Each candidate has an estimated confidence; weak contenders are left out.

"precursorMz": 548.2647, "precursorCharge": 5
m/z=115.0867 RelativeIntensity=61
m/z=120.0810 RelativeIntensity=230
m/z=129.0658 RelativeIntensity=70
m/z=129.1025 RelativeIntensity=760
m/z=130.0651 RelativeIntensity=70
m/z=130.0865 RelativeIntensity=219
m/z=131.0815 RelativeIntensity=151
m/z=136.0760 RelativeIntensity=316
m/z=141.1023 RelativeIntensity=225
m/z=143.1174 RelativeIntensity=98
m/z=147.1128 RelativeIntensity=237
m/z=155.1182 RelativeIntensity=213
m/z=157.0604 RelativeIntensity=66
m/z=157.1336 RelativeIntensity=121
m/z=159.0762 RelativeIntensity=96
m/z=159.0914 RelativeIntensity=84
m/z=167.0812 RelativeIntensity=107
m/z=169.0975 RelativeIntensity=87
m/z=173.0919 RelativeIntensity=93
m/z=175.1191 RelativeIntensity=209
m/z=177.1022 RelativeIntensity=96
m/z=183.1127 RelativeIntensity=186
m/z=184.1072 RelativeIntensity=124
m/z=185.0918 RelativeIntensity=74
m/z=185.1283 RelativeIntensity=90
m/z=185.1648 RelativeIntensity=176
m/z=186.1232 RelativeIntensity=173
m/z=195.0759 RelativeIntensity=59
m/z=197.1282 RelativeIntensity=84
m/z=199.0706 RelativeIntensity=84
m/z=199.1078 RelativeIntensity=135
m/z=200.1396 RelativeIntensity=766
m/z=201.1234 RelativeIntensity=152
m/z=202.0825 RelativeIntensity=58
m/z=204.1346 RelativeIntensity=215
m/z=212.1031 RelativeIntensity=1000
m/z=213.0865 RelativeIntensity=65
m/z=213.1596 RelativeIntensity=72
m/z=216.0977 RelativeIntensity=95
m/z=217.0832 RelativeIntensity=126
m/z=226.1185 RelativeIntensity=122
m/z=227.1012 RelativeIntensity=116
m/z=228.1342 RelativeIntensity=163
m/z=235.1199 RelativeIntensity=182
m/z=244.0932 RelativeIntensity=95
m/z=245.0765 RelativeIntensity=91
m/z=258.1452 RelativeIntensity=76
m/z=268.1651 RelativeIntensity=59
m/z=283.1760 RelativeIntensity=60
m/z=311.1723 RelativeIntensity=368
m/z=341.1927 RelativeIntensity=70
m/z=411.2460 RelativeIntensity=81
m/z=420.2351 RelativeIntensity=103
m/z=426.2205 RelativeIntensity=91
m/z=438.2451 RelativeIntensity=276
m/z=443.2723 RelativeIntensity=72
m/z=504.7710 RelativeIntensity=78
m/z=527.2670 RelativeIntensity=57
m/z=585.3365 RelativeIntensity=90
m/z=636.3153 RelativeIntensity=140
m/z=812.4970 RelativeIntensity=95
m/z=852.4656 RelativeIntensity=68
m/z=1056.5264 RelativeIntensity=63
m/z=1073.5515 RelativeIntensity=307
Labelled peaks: a2 at 200.1396 | y1-H2O at 129.1025 | int(PNV) at 311.1723 | y10 at 1073.5515 | y4 at 438.2451 | y1 at 147.1128 | y1-NH3 at 130.0865 | y2 at 204.1346 | y2-H2O at 186.1232 | b2 at 228.1342 | y4-H2O at 420.2351 | y3 at 341.1927 | y10-NH3 at 1056.5264
Plausible peptides:
1) NIPNVPENDANKNEDPSSNHLPHGK [fairly confident, 90%]
Mods: none
Theoretical neutral mass: 2736.2852 Da
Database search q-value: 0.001
Observed mass: 2736.287 Da
Order not fixed by the main ion series: N1-I2, P3-D15, P16-L21

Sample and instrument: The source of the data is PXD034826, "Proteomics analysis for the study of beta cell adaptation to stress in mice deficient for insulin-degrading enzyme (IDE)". The sample comes from Mus musculus. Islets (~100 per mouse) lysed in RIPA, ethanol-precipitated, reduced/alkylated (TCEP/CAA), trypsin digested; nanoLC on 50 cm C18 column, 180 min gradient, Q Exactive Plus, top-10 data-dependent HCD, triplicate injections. Sample details: strain: NOD; material: pancreatic islets. The protein sample was treated with trypsin for digestion. Where isotope peaks gave a fragment's charge, it was converted to its singly charged m/z.